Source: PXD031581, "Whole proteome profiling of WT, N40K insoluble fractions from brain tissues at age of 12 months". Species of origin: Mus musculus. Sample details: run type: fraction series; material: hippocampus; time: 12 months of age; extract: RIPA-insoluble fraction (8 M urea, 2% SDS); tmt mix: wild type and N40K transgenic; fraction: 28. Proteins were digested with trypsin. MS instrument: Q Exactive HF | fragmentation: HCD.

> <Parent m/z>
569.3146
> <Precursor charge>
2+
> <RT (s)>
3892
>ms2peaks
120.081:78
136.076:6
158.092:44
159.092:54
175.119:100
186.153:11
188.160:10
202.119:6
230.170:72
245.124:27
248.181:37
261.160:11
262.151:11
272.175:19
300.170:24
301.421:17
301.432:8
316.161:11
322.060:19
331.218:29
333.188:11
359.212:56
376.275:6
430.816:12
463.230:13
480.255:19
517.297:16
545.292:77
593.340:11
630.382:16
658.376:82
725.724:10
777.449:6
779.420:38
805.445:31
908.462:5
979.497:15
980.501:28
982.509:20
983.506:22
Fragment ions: y1 at 175.119, y2 at 262.151, y3 at 333.188, y4 at 480.255, y5 at 593.340, y6 at 779.420, b1 at 359.212, b2 at 545.292, b3 at 658.376, b4 at 805.445, y1-NH3 at 158.092, y2-NH3 at 245.124, y3-NH3 at 316.161, y4-NH3 at 463.230, a1 at 331.218, a2 at 517.297, a3 at 630.382, a4 at 777.449, internal-LF at 261.160, internal-WL-CO at 272.175, internal-WL at 300.170, imm F at 120.081, imm W at 159.092, cleaved tag at 230.170
Best candidate: [+229.1629]-EWLFASR
Probability correct: 0.99
Could also be: none close
Mods: a TMT 6/10/11-plex tag on the N-terminus; Formula: C51[13C]4H81N12[15N]O13; Precursor error: -3.1 ppm; Intensity explained: 79%; Bond coverage: 6 of 6; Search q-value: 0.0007; Order taken from the database: none